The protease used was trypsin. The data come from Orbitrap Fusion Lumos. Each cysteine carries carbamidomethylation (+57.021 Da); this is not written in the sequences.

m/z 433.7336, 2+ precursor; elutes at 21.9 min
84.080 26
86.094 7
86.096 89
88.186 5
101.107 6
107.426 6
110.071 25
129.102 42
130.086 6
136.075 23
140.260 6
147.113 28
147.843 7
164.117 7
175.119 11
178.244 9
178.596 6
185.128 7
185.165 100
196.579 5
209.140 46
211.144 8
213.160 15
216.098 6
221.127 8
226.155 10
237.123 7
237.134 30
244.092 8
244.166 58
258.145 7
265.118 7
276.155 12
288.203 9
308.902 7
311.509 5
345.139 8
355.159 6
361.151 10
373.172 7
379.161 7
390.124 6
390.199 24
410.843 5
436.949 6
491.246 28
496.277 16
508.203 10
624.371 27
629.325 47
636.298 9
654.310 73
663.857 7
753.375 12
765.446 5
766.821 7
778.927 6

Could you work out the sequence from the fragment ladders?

Precursor neutral mass is 865.453 Da (m/z 433.7336, charge state 2+).

In the y series, reading runs from the C-terminus and begins at water plus a proton (19.018):
y1 147.113: +128.095 = K
y2 276.155: +129.042 = E
y3 390.199: +114.044 = N
y4 491.246: +101.047 = T
y5 654.310: +163.064 = Y
y6 753.375: +99.065 = V
Step from the last y ion to MH+: 113.08 = L/I

This spectrum was matched to LVYTNEK, which has a computed mass of 865.455 Da. Telling L from I takes more than these masses.

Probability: 99%
Assignments:
mz,ion
147.113,y(1)
276.155,y(2)
390.199,y(3)
491.246,y(4)
654.310,y(5)
753.375,y(6)
213.160,b(2)
129.102,y(1)-H2O
130.086,y(1)-NH3
258.145,y(2)-H2O
373.172,y(3)-NH3
237.123,y(4)-H2O²⁺
636.298,y(5)-H2O
185.165,a(2)
216.098,internal TN
244.092,internal NE
265.118,internal YT
345.139,internal TNE
361.151,internal YTN-H2O
379.161,internal YTN
508.203,internal YTNE
84.080,K-NH3 immonium
86.096,L/I immonium
101.107,K immonium
136.075,Y immonium